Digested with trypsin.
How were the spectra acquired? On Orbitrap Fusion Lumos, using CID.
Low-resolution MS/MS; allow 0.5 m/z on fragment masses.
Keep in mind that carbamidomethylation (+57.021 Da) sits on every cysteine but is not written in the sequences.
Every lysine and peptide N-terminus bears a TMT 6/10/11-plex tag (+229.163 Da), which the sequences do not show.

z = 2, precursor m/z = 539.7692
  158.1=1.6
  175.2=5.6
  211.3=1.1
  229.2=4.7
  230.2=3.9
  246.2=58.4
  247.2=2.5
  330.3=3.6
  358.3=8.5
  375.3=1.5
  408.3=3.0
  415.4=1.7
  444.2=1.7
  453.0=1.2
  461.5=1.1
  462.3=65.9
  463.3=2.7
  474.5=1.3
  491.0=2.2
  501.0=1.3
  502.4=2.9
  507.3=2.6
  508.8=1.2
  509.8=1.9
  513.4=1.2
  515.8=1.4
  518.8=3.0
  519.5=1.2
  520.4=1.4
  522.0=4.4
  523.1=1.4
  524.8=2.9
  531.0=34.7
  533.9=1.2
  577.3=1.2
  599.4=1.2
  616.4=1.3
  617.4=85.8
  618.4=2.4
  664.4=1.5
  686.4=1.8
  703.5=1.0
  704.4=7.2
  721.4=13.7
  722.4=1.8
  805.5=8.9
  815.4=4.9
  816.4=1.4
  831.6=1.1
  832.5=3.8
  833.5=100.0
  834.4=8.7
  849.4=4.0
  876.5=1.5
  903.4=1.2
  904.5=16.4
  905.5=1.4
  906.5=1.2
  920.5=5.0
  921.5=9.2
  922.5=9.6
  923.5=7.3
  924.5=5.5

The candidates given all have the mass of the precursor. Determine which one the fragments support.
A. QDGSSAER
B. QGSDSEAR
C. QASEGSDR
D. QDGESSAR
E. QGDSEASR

(B)
Series b and y, matched ions: 8 for A, 14 for B, 5 for C, 6 for D and 8 for E.

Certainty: 99%
Ions assigned: 833.5 is b6+, 617.4 is b4+, 462.3 is y4+, 246.2 is y2+, 531.0 is p-H2O++, 904.5 is b7+, 721.4 is y7+, 805.5 is a6+, 834.4 is b6+ iso1, 358.3 is b1+, 704.4 is b5+, 175.2 is y1+, 815.4 is b6-H2O+, 229.2 is y2-NH3+, 330.3 is a1+, 502.4 is b3+, 463.3 is y4+ iso1, 618.4 is b4+ iso1, 722.4 is y7+ iso1, 905.5 is b7+ iso1